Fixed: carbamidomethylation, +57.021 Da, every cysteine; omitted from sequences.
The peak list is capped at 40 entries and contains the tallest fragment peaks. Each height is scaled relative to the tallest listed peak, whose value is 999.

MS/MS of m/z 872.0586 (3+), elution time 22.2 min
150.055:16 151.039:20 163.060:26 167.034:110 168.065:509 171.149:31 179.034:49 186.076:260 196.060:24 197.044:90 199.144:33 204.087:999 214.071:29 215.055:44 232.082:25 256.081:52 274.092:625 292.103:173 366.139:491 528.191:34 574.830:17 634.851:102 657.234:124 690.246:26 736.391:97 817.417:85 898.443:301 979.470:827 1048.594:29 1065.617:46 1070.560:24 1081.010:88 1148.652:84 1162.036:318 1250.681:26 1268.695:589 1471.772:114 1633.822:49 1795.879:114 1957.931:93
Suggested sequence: unidentified
Measured neutral mass: 2613.154 Da

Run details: Proteins digested either in solution (ISD) or by protein aggregation capture (PAC); optional plasma pretreatments coded SMSC and RPR; LC-MS/MS proteomics. Protease: trypsin. Fragmentation | HCD.